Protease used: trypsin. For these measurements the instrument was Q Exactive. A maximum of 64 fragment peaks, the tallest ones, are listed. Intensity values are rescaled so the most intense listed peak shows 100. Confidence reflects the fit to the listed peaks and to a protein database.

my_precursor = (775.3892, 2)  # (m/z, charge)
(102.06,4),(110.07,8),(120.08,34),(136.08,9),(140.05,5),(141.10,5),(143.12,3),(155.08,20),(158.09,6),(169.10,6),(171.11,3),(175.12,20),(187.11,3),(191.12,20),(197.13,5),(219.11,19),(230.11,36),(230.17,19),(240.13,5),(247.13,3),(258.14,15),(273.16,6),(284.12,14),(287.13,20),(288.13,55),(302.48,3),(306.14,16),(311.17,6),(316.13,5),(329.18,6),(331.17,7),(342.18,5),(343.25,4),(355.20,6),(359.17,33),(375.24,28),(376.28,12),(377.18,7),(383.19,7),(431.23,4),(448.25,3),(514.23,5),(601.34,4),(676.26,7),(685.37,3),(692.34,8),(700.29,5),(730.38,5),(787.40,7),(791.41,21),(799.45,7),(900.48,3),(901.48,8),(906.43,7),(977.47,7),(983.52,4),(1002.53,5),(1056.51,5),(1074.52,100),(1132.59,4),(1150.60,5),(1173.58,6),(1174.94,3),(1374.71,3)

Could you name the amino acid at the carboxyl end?
Arginine (R).

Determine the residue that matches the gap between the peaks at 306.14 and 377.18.
Subtraction gives 71.04, which matches the residue mass of alanine (A) (71.04).

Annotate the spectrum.
| m/z | ion |
|---|---|
| 175.12 | y1 |
| 375.24 | y3 |
| 692.34 | y6 |
| 791.41 | y7 |
| 906.43 | y8 |
| 977.47 | y9 |
| 1074.52 | y10 |
| 1173.58 | y11 |
| 219.11 | b2 |
| 306.14 | b3 |
| 377.18 | b4 |
| 158.09 | y1-17 |
| 1056.51 | y10-18 |
| 288.13 | b3-18 |
| 359.17 | b4-18 |
| 191.12 | a2 |
| 141.10 | PA-28 internal |
| 143.12 | AV-28 internal |
| 169.10 | PA internal |
| 171.11 | AV internal |
| 197.13 | VP internal |
| 240.13 | SAV-18 internal |
| 258.14 | SAV internal |
| 284.12 | PAD internal |
| 355.20 | SAVP internal |
| 383.19 | VPAD internal |
| 514.23 | PADVM internal |
| 120.08 | immonium F |

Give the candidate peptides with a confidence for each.
AFSAVPADVMADLSR (confidence 99%)

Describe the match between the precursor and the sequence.
Taking 775.3876 as the calculated m/z, the error equals +2.1 ppm.